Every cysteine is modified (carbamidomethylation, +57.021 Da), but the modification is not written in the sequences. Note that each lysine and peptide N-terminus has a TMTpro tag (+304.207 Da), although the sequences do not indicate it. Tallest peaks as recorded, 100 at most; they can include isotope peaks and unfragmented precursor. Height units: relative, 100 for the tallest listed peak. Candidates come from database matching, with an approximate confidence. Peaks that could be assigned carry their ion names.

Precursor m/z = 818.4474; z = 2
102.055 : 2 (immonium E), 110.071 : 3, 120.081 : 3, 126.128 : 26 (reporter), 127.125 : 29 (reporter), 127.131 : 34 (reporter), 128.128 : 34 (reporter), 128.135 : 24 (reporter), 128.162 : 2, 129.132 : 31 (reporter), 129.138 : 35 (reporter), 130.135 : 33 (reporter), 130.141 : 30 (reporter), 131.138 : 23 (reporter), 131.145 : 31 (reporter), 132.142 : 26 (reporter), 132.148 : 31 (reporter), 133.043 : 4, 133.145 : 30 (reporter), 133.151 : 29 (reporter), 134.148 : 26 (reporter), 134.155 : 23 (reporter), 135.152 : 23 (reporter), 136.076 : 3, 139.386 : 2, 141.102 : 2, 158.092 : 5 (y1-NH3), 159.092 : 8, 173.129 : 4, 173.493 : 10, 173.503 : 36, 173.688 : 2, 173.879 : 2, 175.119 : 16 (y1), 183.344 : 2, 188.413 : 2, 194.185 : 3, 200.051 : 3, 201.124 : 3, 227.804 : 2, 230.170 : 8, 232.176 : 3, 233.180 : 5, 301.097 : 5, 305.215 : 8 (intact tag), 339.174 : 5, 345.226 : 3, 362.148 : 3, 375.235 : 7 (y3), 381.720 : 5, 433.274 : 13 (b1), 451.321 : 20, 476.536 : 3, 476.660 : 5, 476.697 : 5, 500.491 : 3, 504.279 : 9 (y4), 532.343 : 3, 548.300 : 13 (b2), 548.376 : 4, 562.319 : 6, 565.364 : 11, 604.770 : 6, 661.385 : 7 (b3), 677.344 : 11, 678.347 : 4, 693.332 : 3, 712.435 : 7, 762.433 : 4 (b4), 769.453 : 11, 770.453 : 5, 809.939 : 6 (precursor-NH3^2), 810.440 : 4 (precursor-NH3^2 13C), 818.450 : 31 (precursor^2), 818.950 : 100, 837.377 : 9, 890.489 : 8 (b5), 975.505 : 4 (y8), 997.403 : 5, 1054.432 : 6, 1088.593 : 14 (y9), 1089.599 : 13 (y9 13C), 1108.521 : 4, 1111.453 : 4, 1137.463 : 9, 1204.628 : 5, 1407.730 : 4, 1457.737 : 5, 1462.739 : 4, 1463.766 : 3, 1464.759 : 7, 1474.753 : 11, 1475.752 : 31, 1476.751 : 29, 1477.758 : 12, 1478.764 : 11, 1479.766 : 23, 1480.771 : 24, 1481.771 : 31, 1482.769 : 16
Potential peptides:
- QDITQLEESIR | 99%
Modifications: only the fixed ones | Calculated monoisotopic mass: 1634.8800 Da | Matched intensity: 53% | Order taken from the database: L6-E7, S9-I10
Probably mixed in: QEDCCGTVGTSWGFNK/3 at m/z 818.73, with y1 451.321, b2 562.319, y2 565.364, b3 677.344, y3 712.435, y4 769.453, b4 837.377, b5 997.403, b6 1054.432

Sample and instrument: Species sampled: Mus musculus. Proteins were subjected to digestion with trypsin. Run on Orbitrap Fusion, fragmented with HCD.